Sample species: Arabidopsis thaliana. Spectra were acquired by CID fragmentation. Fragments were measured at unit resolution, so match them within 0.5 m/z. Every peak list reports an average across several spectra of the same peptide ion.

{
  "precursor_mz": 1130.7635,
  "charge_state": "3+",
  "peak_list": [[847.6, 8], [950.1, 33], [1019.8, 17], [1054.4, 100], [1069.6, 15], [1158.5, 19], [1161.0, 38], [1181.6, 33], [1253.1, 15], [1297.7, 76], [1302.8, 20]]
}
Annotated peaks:
ion	m/z
y(10)	1158.5
y(17)(2+)	1019.8
b(10)	1181.6
y(9)-18	1069.6
Call: (+28.03)-TFADLNRS(+79.97)PADGEGS(+79.97)DS(+79.97)DEANEYYTGGQK(+28.03)
Chance of being right: 10%
Alternatives: (+28.03)-T(+79.97)FADLNRS(+79.97)PADGEGSDS(+79.97)DEANEYYTGGQK(+28.03) (prob. 10%); (+28.03)-T(+79.97)FADLNRS(+79.97)PADGEGS(+79.97)DSDEANEYYTGGQK(+28.03) (prob. 5%)
Same sequence; the site is what is uncertain.